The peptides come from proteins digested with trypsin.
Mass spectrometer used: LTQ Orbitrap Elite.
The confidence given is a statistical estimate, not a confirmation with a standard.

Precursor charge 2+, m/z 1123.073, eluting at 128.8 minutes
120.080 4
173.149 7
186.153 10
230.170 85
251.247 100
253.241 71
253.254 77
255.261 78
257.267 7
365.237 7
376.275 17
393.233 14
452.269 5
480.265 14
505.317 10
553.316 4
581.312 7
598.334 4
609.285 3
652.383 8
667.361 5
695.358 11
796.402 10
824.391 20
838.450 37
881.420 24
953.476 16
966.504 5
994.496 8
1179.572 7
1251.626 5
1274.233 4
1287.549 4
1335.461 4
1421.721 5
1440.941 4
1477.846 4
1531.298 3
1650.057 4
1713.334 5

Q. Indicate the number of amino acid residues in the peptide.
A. The peptide has 16 residues.

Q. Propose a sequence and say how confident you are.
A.
1. (+229.16)-YSTNEGLQGLDGEFEK(+229.16), firm

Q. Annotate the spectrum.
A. F immonium (120.080); intact tag (230.170); a1 (365.237); y1 (376.275); b1 (393.233); a2 (452.269); b2 (480.265); y2 (505.317); a3 (553.316); b3 (581.312); y3 (652.383); a4 (667.361); b4 (695.358); a5 (796.402); b5 (824.391); y5 (838.450); b6 (881.420); y6 (953.476); a7 (966.504); b7 (994.496); b9 (1179.572); y9 (1251.626); y11 (1421.721)

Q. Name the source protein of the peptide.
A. ATP synthase F0 subunit 8 (A0A6C0SHV8), residues 40 to 55; number of other genes with the same peptide: 4.

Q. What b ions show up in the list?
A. b1, b2, b3, b4, b5, b6, b7 and b9.

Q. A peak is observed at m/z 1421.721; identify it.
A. That's y11 at m/z 1421.721, in other words the last 11 residues (GLQGLDGEFEK), charge 1+.